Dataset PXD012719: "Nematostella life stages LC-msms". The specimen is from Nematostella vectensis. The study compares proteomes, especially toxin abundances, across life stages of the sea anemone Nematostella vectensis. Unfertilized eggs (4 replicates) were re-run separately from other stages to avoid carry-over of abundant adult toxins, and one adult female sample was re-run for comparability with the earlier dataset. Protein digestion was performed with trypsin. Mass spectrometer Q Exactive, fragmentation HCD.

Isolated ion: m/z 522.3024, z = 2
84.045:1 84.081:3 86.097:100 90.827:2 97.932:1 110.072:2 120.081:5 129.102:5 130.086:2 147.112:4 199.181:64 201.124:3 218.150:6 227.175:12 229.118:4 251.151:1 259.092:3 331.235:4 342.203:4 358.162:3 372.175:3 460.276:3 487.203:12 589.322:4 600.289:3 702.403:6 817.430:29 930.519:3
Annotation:
147.112 y1 +K
218.150 y2 +A
331.235 y3 +I
460.276 y4 +E
589.322 y5 +E
702.403 y6 +L
817.430 y7 +D
930.519 y8 +I
227.175 b2 +LI
342.203 b3 +D
129.102 y1-H2O
130.086 y1-NH3
201.124 y2-NH3
199.181 a2
229.118 int(ID)
259.092 int(EE)
358.162 int(DLE)
372.175 int(LEE)
487.203 int(DLEE)
84.045 imm E-H2O
84.081 imm K-NH3
86.097 imm L/I
Top hit: LIDLEEIAK
Conf.: 99%
Elemental formula: C47H82N10O16
Monoisotopic mass: 1042.5910 Da
Error: -0.7 ppm
Intensity explained: 95%
Backbone bonds with an ion: 8 of 8
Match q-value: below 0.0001
Source protein: Staphylococcal nuclease domain-containing protein 1 (NEMVEDRAFT_v1g183195, A7RXU0)
Location: 140-148